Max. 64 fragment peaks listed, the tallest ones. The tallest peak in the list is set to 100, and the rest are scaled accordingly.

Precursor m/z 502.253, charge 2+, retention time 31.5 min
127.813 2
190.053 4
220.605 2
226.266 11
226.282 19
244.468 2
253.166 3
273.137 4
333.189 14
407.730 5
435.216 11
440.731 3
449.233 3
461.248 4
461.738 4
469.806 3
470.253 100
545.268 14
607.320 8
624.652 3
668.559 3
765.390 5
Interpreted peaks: [(333.189, "y3"), (545.268, "y5"), (273.137, "y5++"), (407.730, "y7++"), (190.053, "b1"), (607.320, "b5-CH4SO"), (765.390, "b7-CH4SO"), (470.253, "p-CH4SO++")]
First choice: (+42.01)-M(+15.99)LRPDASR [90%]
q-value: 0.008 | Protein: Importin subunit alpha (CHLRE_04g215850v5, A8J9Q1) | Order not fixed by the main ion series: L2-R3, P4-D5, A6-R8

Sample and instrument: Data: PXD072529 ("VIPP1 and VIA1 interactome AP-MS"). The study's record names Synechocystis sp. PCC 6803 and Chlamydomonas reinhardtii. Recorded for this sample: extract: co-immunoprecipitation eluate, in-gel trypsin digest. Enzymatic digestion was performed using trypsin. Fragmentation by HCD.